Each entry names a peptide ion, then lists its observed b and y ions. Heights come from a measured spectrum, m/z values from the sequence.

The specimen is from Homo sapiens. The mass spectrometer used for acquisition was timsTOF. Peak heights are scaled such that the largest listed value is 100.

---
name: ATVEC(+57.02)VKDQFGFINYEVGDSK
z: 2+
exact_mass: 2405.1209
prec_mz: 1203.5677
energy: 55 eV
m_z: [1375.653, 1178.551, 1171.563, 1024.495, 911.411, 903.424, 797.368, 660.302, 634.304, 561.234, 505.262, 234.145]
rel: [21, 54, 43, 34, 100, 36, 46, 53, 9, 21, 60, 63]
ion: ["y12", "b10", "y10", "y9", "y8", "b8", "y7", "b6", "y6", "b5", "y5", "y2"]

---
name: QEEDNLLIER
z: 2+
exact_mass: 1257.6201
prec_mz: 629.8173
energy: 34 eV
m_z: [1130.569, 1001.526, 872.484, 757.457, 643.414, 530.330, 417.246, 304.162]
rel: [100, 63, 54, 45, 81, 79, 86, 76]
ion: ["y9", "y8", "y7", "y6", "y5", "y4", "y3", "y2"]

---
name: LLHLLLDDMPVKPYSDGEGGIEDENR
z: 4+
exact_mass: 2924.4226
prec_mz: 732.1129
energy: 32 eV
m_z: [1260.702, 1076.043, 1064.581, 1047.532, 1019.022, 996.952, 954.500, 933.540, 931.432, 889.401, 868.476, 832.380, 818.513, 775.358, 662.274, 590.402, 533.231, 532.794, 477.318, 467.274, 418.204, 388.183, 364.234]
rel: [57, 70, 52, 75, 42, 72, 100, 9, 71, 61, 20, 47, 46, 42, 97, 65, 65, 69, 49, 53, 66, 9, 65]
ion: ["b11", "b20^2+", "b9", "b19^2+", "b18^2+", "y18^2+", "b17^2+", "b8", "y17^2+", "y8", "b15^2+", "y7", "b7", "y6", "y5", "b5", "y4", "b9^2+", "b4", "b8^2+", "y3", "y6^2+", "b3"]

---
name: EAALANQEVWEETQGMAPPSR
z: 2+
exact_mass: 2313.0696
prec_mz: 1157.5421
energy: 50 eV
m_z: [1487.695, 1370.622, 1241.580, 1202.547, 944.462, 926.458, 843.414, 827.389, 715.356, 698.347, 658.334, 570.288, 527.294, 456.257, 456.245, 385.208, 359.204, 272.124]
rel: [41, 65, 8, 46, 43, 28, 41, 63, 89, 46, 67, 49, 63, 93, 25, 20, 51, 100]
ion: ["y13", "b12", "b11", "y11", "y9", "b9", "y8", "b8", "y7", "b7", "y6", "b6", "y5", "y4", "b5", "b4", "y3", "b3"]

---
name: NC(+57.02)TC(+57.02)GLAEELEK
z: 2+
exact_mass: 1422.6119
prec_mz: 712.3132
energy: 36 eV
m_z: [1149.546, 1048.498, 888.467, 831.446, 718.362, 706.265, 647.325, 593.181, 536.159, 518.282, 389.239, 376.129]
rel: [40, 43, 31, 55, 100, 6, 6, 34, 53, 50, 22, 51]
ion: ["y10", "y9", "y8", "y7", "y6", "b6", "y5", "b5", "b4", "y4", "y3", "b3"]

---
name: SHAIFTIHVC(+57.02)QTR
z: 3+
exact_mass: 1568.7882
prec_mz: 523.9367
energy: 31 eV
m_z: [1014.515, 913.467, 800.383, 673.356, 663.324, 657.336, 637.837, 564.256, 556.288, 507.761, 409.219, 296.135]
rel: [39, 31, 52, 58, 91, 42, 100, 49, 68, 83, 73, 43]
ion: ["y8", "y7", "y6", "y11^2+", "y5", "b6", "y10^2+", "y4", "b5", "y8^2+", "b4", "b3"]

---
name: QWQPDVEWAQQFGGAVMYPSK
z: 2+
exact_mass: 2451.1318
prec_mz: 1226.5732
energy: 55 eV
m_z: [1383.673, 1312.635, 1140.511, 1069.474, 1056.518, 909.450, 883.394, 852.428, 795.407, 754.352, 724.370, 655.283, 625.301, 494.261, 443.204, 331.198, 315.145]
rel: [11, 18, 25, 26, 32, 36, 57, 23, 36, 45, 34, 55, 36, 65, 100, 48, 57]
ion: ["y13", "y12", "b9", "b8", "y10", "y9", "b7", "y8", "y7", "b6", "y6", "b5", "y5", "y4", "b3", "y3", "b2"]

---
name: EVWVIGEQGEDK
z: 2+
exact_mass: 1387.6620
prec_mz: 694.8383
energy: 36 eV
m_z: [974.479, 875.411, 762.326, 705.305, 576.262, 514.266, 448.204, 415.198]
rel: [43, 100, 76, 97, 34, 83, 47, 86]
ion: ["y9", "y8", "y7", "y6", "y5", "b4", "y4", "b3"]

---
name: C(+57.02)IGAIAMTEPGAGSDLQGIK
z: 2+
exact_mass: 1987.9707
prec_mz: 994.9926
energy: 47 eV
m_z: [1171.595, 1042.553, 947.432, 818.390, 817.441, 673.388, 586.302, 558.361, 515.265, 402.181, 274.122]
rel: [47, 71, 46, 100, 54, 48, 75, 49, 92, 85, 32]
ion: ["y12", "y11", "b9", "b8", "y8", "y6", "b6", "y5", "b5", "b4", "b2"]

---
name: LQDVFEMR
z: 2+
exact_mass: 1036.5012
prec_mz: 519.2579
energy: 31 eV
m_z: [924.424, 796.366, 681.339, 582.270, 435.202, 357.177, 306.159]
rel: [18, 100, 65, 37, 34, 14, 53]
ion: ["y7", "y6", "y5", "y4", "y3", "b3", "y2"]